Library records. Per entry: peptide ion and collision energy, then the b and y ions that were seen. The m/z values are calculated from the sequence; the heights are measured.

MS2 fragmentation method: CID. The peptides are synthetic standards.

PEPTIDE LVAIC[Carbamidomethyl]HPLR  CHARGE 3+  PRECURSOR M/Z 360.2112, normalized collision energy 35
175.12	19 y1
193.13	2 y3^2
213.16	181 b2
284.20	12 b3
288.20	5 y2
341.68	89 y5^2
385.26	14 y3
396.22	2 b7^2
397.28	4 b4
398.22	32 y6^2
433.74	999 y7^2
452.76	4 b8^2
483.27	126 y8^2
522.31	10 y4
557.31	1 b5
682.35	8 y5
694.37	1 b6
791.42	1 b7
795.43	1 y6
866.47	1 y7

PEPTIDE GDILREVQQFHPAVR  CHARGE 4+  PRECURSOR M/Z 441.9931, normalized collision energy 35
137.60	1 y2^2
173.06	51 b2
173.12	51 y3^2
175.12	56 y1
221.64	13 y4^2
274.19	9 y2
278.17	8 b5^2
285.49	19 y7^3
286.14	65 b3
290.17	5 y5^2
328.18	30 y8^3
342.69	6 b6^2
345.22	9 y3
361.20	19 y9^3
363.71	36 y6^2
392.22	122 b7^2
399.22	331 b4
404.22	7 y10^3
427.74	107 y7^2
442.28	1 y4
456.25	421 y11^3
456.25	421 b8^2
474.25	3 b12^3
491.76	145 y8^2
493.94	999 y12^3
520.28	12 b9^2
530.95	9 b14^3
531.64	991 y13^3
541.30	20 y9^2
555.32	15 b5
569.98	10 y14^3
579.34	5 y5
605.82	23 y10^2
662.34	5 b11^2
683.87	1 y11^2
684.37	13 b6
710.87	1 b12^2
726.40	2 y6
740.41	1 y12^2
783.44	6 b7
854.46	1 y7
854.47	1 y14^2
911.49	1 b8
1039.55	1 b9

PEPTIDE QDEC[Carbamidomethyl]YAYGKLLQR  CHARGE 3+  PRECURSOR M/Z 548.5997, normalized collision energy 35
175.12	96 y1
208.63	8 y3^2
244.09	52 b2
265.18	24 y4^2
303.18	136 y2
329.22	62 y5^2
357.73	486 y6^2
373.14	160 b3
416.26	218 y3
439.27	600 y7^2
474.78	927 y8^2
529.35	410 y4
533.17	304 b4
556.32	999 y9^2
558.23	27 b9^2
614.77	33 b10^2
636.33	590 y10^2
657.44	77 y5
671.31	23 b11^2
696.23	47 b5
700.85	386 y11^2
714.46	122 y6
735.34	82 b12^2
758.37	140 y12^2
767.27	21 b6
877.53	53 y7
930.33	6 b7
948.56	35 y8
987.35	7 b8
1111.63	2 y9